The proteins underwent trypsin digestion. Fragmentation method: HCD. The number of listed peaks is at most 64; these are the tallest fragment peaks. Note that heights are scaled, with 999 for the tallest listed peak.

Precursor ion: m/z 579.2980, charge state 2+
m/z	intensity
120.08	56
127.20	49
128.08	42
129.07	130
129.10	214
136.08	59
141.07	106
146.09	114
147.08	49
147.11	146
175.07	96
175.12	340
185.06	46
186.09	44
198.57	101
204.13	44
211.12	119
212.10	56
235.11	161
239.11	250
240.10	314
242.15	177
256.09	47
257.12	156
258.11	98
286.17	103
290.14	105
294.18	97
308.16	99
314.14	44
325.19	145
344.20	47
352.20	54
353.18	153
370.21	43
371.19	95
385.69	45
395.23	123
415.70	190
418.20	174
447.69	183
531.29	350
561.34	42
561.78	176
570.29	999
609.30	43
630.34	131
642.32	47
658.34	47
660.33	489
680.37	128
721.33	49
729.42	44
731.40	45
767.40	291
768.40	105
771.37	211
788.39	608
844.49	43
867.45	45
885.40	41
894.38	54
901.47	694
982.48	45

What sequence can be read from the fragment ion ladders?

With m/z 579.2980 and charge 2+, the precursor has a neutral mass of 1156.581 Da.

Beginning at water plus a proton (19.018), read the y ions from the C-terminus:
y1 175.12: +156.10 = R
y2 290.14: +115.02 = D
y3 418.20: +128.06 = Q
y4 531.29: +113.09 = L/I
y5 660.33: +129.04 = E
y6 788.39: +128.06 = Q
y7 901.47: +113.08 = L/I
Last y ion to whole peptide (MH+): 256.12 = maybe Q + Q

The b series is read from the N-terminus and starts from a proton (1.007):
b2 257.12: +256.11 = maybe Q + Q
b3 370.21: +113.09 = L/I

The steps fix [gap 256.11]LQELQDR, where a mass stands for residues that they leave open. Read L as L or I.

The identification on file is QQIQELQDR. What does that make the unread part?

256.11: QQ, 256.117 by calculation
The whole peptide comes to 1156.584 Da, against 1156.581 measured.

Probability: 99%
Assigned peaks: 175.12: y1 +R, 290.14: y2 +D, 418.20: y3 +Q, 531.29: y4 +L, 660.33: y5 +E, 788.39: y6 +Q, 901.47: y7 +I, 257.12: b2 +QQ, 370.21: b3 +I, 642.32: y5-H2O, 771.37: y6-NH3, 385.69: y6-H2O 2+, 239.11: b2-H2O, 240.10: b2-NH3, 352.20: b3-H2O, 353.18: b3-NH3, 609.30: b5-H2O, 570.29: p-H2O 2+, 242.15: QI internal, 258.11: QE internal, 371.19: IQE internal